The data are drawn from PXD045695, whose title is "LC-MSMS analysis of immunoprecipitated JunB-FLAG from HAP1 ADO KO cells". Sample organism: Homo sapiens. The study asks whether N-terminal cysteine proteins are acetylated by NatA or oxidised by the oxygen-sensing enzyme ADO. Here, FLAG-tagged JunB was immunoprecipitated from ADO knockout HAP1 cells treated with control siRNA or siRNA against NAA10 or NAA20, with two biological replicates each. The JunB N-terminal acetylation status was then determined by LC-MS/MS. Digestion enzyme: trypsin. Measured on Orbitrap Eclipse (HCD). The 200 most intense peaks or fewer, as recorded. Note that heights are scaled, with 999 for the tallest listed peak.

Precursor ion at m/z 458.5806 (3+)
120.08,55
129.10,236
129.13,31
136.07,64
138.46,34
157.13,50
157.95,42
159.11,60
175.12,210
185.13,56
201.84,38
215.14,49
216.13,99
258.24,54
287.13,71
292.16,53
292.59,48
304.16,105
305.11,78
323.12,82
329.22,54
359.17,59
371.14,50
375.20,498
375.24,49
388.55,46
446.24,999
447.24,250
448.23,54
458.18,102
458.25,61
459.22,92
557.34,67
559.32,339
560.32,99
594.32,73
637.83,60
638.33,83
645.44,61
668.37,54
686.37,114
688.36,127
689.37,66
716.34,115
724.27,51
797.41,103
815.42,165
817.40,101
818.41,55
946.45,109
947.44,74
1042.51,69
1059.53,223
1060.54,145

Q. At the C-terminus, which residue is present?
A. It is arginine (R).

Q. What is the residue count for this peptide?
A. 12 amino acid residues.

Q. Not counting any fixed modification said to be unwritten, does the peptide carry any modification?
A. The answer is no.

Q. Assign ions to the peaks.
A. 175.12 -> y1 | 304.16 -> y2 | 375.20 -> y3 | 446.24 -> y4 | 559.32 -> y5 | 688.36 -> y6 | 817.40 -> y7 | 946.45 -> y8 | 1059.53 -> y9 | 594.32 -> y10^2 | 637.83 -> y11^2 | 557.34 -> b5 | 686.37 -> b6 | 815.42 -> b7 | 287.13 -> y2-NH3 | 1042.51 -> y9-NH3 | 668.37 -> b6-H2O | 797.41 -> b7-H2O | 159.11 -> a2 | 157.13 -> int LA-CO | 185.13 -> int LA | 216.13 -> int SK | 329.22 -> int SKL | 447.24 -> y4 M+1 | 560.32 -> y5 M+1 | 638.33 -> y11^2 M+1 | 689.37 -> y6 M+1 | 818.41 -> y7 M+1 | 1060.54 -> y9 M+1

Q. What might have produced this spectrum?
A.
  VSKLEEELAAER, 99%

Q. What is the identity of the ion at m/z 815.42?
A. m/z 815.42 represents b7, namely the first 7 residues (VSKLEEE), charge 1+.

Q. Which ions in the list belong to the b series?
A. b5, b6 and b7.

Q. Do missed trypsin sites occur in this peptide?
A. The peptide has 1, after K3.